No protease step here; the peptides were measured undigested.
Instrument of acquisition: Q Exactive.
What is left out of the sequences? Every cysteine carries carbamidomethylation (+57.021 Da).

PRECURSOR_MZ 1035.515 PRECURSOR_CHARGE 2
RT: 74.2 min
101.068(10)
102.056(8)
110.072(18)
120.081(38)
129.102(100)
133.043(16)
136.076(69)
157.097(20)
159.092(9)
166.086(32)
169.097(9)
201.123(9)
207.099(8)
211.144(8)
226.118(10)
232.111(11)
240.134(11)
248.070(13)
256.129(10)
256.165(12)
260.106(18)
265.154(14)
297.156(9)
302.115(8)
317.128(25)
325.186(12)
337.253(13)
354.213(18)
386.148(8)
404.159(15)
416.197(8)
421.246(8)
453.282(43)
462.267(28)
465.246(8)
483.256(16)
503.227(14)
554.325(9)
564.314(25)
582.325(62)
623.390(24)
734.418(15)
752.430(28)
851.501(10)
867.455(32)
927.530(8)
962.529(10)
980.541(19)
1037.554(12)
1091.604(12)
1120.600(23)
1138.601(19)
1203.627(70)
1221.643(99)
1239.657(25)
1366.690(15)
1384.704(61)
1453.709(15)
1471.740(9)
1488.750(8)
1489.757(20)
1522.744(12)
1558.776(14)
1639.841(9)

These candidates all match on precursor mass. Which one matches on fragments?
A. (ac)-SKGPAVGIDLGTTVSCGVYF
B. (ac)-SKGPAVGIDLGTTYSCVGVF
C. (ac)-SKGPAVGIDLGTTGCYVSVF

Final answer: B, (ac)-SKGPAVGIDLGTTYSCVGVF. How many b and y ions does each candidate match? 9 for A, 12 for B and 10 for C.

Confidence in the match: secure, 99%
Ions assigned: y1 166.086; y2 265.154; y4 421.246; b5 483.256; b6 582.325; b8 752.430; b9 867.455; b10 980.541; b11 1037.554; b12 1138.601; b13 1239.657; b15 1489.757; b2-H2O 240.134; b3-H2O 297.156; b5-H2O 465.246; b6-H2O 564.314; b8-H2O 734.418; b10-H2O 962.529; b12-H2O 1120.600; b13-H2O 1221.643; b14-H2O 1384.704; b15-H2O 1471.740; a1 102.056; a6 554.325; int. VG-CO 129.102; int. VG 157.097; int. PA 169.097; int. GPA 226.118; int. CV-CO 232.111; int. SC 248.070; int. VGV 256.165; int. CV 260.106; int. CVG 317.128; int. GPAV 325.186; int. KGPA 354.213; int. SCVG 404.159; int. CVGV 416.197; immonium F 120.081; immonium C(cam) 133.043; immonium Y 136.076